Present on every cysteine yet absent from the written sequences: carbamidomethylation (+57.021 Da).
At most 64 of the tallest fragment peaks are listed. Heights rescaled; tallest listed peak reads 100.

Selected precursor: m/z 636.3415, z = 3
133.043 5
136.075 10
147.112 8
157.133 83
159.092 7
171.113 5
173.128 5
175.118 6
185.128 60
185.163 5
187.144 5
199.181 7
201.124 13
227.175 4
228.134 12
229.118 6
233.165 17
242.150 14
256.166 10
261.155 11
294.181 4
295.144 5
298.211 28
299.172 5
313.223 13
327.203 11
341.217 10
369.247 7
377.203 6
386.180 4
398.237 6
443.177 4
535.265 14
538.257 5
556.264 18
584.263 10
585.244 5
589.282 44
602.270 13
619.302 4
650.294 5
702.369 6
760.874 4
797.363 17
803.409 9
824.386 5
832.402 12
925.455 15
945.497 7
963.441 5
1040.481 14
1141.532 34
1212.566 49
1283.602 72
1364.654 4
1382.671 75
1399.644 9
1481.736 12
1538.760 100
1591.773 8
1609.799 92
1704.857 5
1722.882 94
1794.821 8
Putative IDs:
#1 AILAGVVAATDKFDCLSR (99%)
Modified residues: only the fixed ones; Molecular formula: C83H139N23O26S; Calculated mass: 1905.9982 Da; Precursor error: +2.3 ppm; Explained intensity: 76%; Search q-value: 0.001; Residues whose order the peaks leave open: A1-I2, C15-S17
Identified fragments: 1538.760: y14, 1722.882: y16, 1609.799: y15, 157.133: a2, 1382.671: y12, 1283.602: y11, 185.128: b2, 1212.566: y10, 1141.532: y9, 298.211: b3, 797.363: y6, 925.455: y7, 242.150: int LAG, 1040.481: y8, 535.265: y4, 201.124: int LS, 1481.736: y13, 228.134: int AGV, 327.203: int AGVV, 256.166: int GVV, 341.217: int LAGV, 1591.773: y15-H2O, 199.181: int IL-CO, 369.247: b4, 175.118: y1, 650.294: y5, 171.113: int VA, 1704.857: y16-H2O, 173.128: int LS-CO, 133.043: imm. C(cam), 227.175: int IL, 760.874: y14-H2O++, 1364.654: y12-H2O

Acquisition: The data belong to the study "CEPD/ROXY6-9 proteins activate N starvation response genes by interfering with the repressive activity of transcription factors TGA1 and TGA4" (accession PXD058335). Sampled organism(s): Arabidopsis thaliana. Sample details: strain: Col-0; material: root; treatment: biotin 150 µM, 1 h; extract: streptavidin pull-down of biotinylated proteins. Digestion of the proteins employed trypsin. Note that the instrument was Q Exactive HF. These are deconvoluted peaks, so an ion of higher charge, the precursor included, can appear at its 1+ m/z.